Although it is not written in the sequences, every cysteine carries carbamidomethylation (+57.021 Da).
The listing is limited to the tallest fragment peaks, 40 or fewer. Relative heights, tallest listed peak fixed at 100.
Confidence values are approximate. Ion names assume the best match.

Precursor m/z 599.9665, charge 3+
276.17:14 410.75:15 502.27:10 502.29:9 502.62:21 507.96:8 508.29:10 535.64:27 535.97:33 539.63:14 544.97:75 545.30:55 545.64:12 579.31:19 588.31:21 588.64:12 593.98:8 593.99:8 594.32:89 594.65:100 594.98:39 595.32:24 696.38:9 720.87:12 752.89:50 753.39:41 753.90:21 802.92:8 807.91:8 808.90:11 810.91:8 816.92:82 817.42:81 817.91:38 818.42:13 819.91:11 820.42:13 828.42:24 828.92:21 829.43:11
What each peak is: 720.87: y12++, 828.42: y14++, 820.42: b8+, 410.75: b8++, 752.89: b14++, 816.92: b15++, 276.17: y2-H2O+, 807.91: b15-H2O++, 544.97: b15+++ or b10++, 594.32: precursor-H2O+++
Hits:
* AASKPHVEIRQDGDQF | 90%
Modifications: none
Chemical formula: C77H120N24O26
Monoisotopic mass: 1796.8806 Da
Precursor mass error: -1.6 ppm
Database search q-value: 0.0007
Specificity: one end was not made by the enzyme
Order not fixed by the main ion series: S3-K4, P5-E8, I9-D14

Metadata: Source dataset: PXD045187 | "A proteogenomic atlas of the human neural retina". Organism of origin: Homo sapiens. Sample conditions: material: neural retina; clinical group: healthy (no visual impairment). Cleavage enzyme: chymotrypsin. Spectrometer: timsTOF Pro 2. Fragments were measured at unit resolution, so match them within 0.5 m/z.